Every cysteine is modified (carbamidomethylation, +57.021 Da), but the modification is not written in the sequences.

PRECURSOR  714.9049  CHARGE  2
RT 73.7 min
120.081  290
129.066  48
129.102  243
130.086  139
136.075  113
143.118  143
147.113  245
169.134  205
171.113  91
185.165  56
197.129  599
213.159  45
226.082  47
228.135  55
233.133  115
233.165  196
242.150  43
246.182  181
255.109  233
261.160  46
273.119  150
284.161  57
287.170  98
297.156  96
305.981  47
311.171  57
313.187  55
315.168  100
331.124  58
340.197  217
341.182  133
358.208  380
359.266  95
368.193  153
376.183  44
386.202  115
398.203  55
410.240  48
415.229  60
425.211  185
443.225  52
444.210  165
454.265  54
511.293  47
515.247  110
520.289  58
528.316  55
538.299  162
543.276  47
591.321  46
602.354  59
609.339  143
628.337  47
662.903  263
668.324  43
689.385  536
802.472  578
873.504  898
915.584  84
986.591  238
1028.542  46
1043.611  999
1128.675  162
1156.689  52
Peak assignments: y1 +K 147.113, y2 +V 246.182, y3 +I 359.266, y5 +NE 602.354, y6 +S 689.385, y7 +I 802.472, y8 +A 873.504, y9 +L 986.591, y10 +G 1043.611, y11 +L 1156.689, b2 +AG 129.066, b4 +SG 273.119, b5 +L 386.202, b6 +G 443.225, y1-H2O 129.102, y1-NH3 130.086, b4-H2O 255.109, b5-H2O 368.193, b6-H2O 425.211, b7-H2O 538.299, b8-H2O 609.339, a5 358.208, a6 415.229, internal-GL-CO 143.118, internal-GL 171.113, internal-IV-CO 185.165, internal-IV 213.159, internal-GLG 228.135, internal-GLA 242.150, internal-ISN-H2O 297.156, internal-ISN 315.168, internal-SNE 331.124, internal-ISNE 444.210
Potential peptides:
1. AGSGLGLAISNEIVK, probability 0.99
Chemical formula: C62H109N17O21; Theoretical neutral mass: 1427.7984 Da; Mass error: -2.2 ppm; Matched intensity: 66%; Bond coverage: 11 of 14; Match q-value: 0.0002; Protein's organism: Clostridioides difficile

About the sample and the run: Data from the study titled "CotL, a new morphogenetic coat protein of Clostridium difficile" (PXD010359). Biological source: Clostridioides difficile 630. Experimental condition: strain: 630; material: spores; extract: total spore proteins, urea 8 M. The digest was prepared with trypsin. Which instrument and fragmentation? Q Exactive HF and HCD.